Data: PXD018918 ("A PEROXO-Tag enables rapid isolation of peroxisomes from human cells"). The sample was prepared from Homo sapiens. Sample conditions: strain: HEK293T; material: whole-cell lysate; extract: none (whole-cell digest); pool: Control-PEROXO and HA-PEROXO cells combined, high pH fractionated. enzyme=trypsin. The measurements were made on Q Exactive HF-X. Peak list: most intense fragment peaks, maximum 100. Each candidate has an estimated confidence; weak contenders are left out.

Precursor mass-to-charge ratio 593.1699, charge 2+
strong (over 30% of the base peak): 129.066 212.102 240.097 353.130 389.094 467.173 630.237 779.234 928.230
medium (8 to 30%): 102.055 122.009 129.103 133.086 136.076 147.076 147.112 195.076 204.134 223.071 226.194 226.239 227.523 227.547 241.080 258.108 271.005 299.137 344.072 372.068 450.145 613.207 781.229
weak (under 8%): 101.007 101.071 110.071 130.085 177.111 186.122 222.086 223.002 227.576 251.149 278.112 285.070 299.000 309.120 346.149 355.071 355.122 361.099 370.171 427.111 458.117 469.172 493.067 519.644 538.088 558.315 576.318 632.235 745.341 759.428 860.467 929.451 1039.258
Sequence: EQC[Methylthio]C[Methylthio]YNC[Methylthio]GK (0.99)
Molecular formula: C43H68N12O15S6
Precursor error: +0.1 ppm
Intensity explained: 60%
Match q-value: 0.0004
Taxon: Homo sapiens
Observed mass: 1184.325 Da
Residues the ladder does not order: E1-Q2
Explained peaks:
| m/z | ion |
|---|---|
| 147.112 | y1+ |
| 204.134 | y2+ |
| 353.130 | y3+ |
| 467.173 | y4+ |
| 630.237 | y5+ |
| 779.234 | y6+ |
| 928.230 | y7+ |
| 258.108 | b2+ |
| 129.103 | y1-H2O+ |
| 130.085 | y1-NH3+ |
| 186.122 | y2-H2O+ |
| 450.145 | y4-NH3+ |
| 613.207 | y5-NH3+ |
| 1039.258 | y8-NH3+ |
| 240.097 | b2-H2O+ |
| 241.080 | b2-NH3+ |
| 389.094 | b3-H2O+ |
| 538.088 | b4-H2O+ |
| 102.055 | a1+ |
| 271.005 | int C[Methylthio]C[Methylthio]-CO |
| 278.112 | int YN |
| 299.000 | int C[Methylthio]C[Methylthio] |
| 427.111 | int C[Methylthio]YN |
| 101.071 | imm(Q) |
| 136.076 | imm(Y) |